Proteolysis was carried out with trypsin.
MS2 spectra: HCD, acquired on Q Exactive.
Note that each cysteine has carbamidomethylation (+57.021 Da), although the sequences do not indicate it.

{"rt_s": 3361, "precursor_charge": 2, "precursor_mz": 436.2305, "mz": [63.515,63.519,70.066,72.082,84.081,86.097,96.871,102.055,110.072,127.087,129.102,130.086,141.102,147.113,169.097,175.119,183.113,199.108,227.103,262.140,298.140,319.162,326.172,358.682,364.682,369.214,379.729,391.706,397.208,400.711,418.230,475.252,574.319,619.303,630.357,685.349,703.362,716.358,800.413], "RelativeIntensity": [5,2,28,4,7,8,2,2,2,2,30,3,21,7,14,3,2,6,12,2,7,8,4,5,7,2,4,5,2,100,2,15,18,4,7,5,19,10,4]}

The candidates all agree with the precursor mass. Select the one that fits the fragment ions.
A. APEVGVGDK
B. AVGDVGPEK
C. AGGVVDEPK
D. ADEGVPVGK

The answer is A, APEVGVGDK. The counts of b and y ions that match are 12 for A, 3 for B, 3 for C and 3 for D.

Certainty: 99%
Fragment assignments: 400.711: y8^2+ | 129.102: y1-H2O | 70.066: imm P | 141.102: a2 | 703.362: y7 | 574.319: y6 | 475.252: y5 | 169.097: b2 | 227.103: int. PE | 319.162: y3 | 147.113: y1 | 84.081: imm K-NH3 | 298.140: b3 | 199.108: int. PE-CO | 391.706: y8-H2O^2+ | 685.349: y7-H2O | 800.413: y8 | 326.172: int. PEV | 72.082: imm V | 130.086: y1-NH3 | 418.230: y4 | 102.055: imm E | 369.214: a4 | 397.208: b4 | 262.140: y2